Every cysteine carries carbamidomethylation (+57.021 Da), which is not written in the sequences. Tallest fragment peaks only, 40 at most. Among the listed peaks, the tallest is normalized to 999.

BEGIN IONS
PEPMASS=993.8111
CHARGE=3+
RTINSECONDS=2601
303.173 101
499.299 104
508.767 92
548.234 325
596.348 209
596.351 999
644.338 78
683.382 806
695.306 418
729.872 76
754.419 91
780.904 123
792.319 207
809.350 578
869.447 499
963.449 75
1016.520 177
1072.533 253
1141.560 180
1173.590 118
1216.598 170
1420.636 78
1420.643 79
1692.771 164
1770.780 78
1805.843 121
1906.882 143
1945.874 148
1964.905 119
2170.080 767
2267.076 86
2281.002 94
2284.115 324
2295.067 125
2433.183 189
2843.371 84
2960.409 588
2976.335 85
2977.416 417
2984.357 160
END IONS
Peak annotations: y3 at 303.173, y5 at 499.299, y10(2+) at 508.767, b5 at 548.234, y6 at 596.351, y13(2+) at 644.338, y7 at 683.382, b6 at 695.306, y15(2+) at 729.872, y8 at 754.419, b7-17 at 792.319, b7 at 809.350, y9 at 869.447, y10 at 1016.520, y24(2+) at 1216.598, b13 at 1420.636, b16 at 1692.771, b17 at 1805.843, b18 at 1906.882, b19-18 at 1945.874, y23-18 at 2267.076
Sequences that fit:
- AEEFAFNPSQDLATGNLTGFN(deam)ASPPVAGR: near certain, 99%
Calculated monoisotopic mass: 2978.4046 Da
Matched intensity: 57%
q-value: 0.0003
Protein match: TonB-dependent receptor (CCNA_02910, A0A0H3CBS1)

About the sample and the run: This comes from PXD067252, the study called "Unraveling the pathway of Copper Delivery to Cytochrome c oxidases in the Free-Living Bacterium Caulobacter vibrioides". The sample derives from Caulobacter vibrioides NA1000. Proteolytic enzyme: trypsin. MS/MS acquired on timsTOF Pro.